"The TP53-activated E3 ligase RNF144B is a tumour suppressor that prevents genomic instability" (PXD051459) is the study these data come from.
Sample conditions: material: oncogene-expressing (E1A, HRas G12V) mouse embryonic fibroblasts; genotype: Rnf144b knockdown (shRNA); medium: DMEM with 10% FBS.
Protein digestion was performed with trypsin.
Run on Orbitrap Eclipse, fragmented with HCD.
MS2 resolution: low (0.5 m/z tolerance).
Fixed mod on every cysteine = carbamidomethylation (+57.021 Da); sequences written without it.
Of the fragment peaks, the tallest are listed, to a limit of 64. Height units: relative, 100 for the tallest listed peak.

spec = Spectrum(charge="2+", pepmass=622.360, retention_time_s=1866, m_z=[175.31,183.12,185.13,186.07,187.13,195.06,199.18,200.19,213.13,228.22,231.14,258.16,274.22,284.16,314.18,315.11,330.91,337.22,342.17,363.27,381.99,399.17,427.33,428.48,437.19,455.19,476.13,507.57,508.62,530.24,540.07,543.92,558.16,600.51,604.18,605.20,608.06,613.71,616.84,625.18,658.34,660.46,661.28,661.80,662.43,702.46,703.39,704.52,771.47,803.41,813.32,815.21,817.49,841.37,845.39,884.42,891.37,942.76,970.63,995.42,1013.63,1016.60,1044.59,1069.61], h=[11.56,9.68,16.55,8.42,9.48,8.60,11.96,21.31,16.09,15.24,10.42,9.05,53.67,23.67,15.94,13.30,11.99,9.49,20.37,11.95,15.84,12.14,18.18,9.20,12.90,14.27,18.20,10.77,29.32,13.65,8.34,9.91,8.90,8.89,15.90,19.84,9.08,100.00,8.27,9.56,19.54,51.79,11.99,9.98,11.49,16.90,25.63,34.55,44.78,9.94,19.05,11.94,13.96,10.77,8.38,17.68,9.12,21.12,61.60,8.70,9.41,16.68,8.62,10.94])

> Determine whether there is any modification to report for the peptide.
None.

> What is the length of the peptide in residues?
11 residues.

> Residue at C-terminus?
The residue is arginine (R).

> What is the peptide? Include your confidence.
1) RANVVSLTEVR (99%)

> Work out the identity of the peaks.
- p-H2O++, 613.71
- b9+, 970.63
- y2+, 274.22
- y6+, 704.52
- a2+, 200.19
- b3+, 342.17
- y9+, 1016.60
- a3+, 314.18
- b2+, 228.22
- b10+, 1069.61
- y7+, 803.41

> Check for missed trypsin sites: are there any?
Missed after R1; count 1.